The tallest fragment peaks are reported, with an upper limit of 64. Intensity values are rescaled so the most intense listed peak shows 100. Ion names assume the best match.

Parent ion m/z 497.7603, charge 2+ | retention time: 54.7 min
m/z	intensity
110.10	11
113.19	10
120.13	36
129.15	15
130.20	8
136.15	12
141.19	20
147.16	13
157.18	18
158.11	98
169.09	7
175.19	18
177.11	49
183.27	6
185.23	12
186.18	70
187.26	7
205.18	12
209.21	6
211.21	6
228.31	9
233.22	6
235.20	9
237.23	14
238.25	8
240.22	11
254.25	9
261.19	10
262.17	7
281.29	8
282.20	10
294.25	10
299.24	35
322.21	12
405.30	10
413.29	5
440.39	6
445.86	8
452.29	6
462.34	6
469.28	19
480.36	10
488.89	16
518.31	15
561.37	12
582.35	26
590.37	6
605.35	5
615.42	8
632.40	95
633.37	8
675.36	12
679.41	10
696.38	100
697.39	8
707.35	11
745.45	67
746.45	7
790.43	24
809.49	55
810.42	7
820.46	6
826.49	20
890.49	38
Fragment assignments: 175.19 (y1 +R), 322.21 (y2 +F), 469.28 (y3 +M(ox)), 582.35 (y4 +L), 696.38 (y5 +N), 809.49 (y6 +I), 405.30 (y6^2+), 186.18 (b2 +NA), 299.24 (b3 +I), 413.29 (b4 +N), 820.46 (b7 +LM(ox)F), 157.18 (y1-H2O), 452.29 (y3-NH3), 679.41 (y5-NH3), 169.09 (b2-NH3), 281.29 (b3-H2O), 282.20 (b3-NH3), 158.11 (a2), 488.89 (precursor-H2O^2+), 120.13 (immonium F), 697.39 (y5 M+1), 810.42 (y6 M+1)
Putative peptide: NAINLM(ox)FR
Probability: 99%
Chemical formula: C43H71N13O12S; Calculated mass: 993.5066 Da; Mass error: -0.5 ppm; Intensity explained: 48%; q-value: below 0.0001; Observed mass: 993.506 Da; Residues the ladder does not order: N1-A2

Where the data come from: The origin of the sample is Salmonella phage SPN3US. The study asks whether mass spectrometry can characterise the proteome of the giant Salmonella phage SPN3US during liquid infection of Salmonella Typhimurium. Cultures were infected with phage or mock-infected with buffer and sampled at several time points after infection. Whole-cell proteins were separated by SDS-PAGE and each lane was cut into slices for LC-MS/MS. The sample: material: cells; medium: M9CA medium with glucose. Digestion of the proteins employed trypsin. The instrument was Orbitrap Fusion Lumos. Expect fragment mass errors of up to 0.5 m/z.